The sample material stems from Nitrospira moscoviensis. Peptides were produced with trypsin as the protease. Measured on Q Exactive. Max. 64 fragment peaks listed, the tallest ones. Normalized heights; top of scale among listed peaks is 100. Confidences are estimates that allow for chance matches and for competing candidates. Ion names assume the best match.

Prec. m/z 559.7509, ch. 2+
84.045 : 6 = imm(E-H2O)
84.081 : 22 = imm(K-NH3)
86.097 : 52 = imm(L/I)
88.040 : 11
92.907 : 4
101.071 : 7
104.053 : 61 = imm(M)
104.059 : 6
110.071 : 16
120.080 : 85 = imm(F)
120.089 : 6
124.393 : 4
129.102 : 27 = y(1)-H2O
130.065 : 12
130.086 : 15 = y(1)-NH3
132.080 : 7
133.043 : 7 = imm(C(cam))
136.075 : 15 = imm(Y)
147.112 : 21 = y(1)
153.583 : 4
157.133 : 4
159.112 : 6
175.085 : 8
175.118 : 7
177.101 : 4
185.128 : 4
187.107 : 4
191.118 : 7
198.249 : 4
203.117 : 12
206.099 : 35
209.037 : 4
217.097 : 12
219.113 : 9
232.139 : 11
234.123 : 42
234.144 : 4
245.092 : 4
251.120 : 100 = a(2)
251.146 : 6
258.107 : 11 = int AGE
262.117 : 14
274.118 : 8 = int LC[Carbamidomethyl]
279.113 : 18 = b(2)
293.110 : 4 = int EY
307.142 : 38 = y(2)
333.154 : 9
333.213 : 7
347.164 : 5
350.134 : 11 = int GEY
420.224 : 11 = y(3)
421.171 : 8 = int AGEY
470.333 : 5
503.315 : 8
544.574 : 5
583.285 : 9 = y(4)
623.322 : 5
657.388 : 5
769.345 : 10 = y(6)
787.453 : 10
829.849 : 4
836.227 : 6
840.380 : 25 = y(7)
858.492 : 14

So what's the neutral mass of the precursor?
Neutral mass = 2 × (m/z − 1.00728) = 1117.487 Da.

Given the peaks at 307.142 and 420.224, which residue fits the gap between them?
Here the gap is 113.082, a match for leucine or isoleucine (L/I) with its residue mass of 113.084.

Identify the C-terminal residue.
K (lysine).

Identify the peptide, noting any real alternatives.
MFAGEYLC[Carbamidomethyl]K, probability 0.99
Probable second peptide in the scan: NFAGVQGLSVK (2+), giving 262.117 b(2), 333.154 b(3), 333.213 y(3), 503.315 y(5), 858.492 y(9)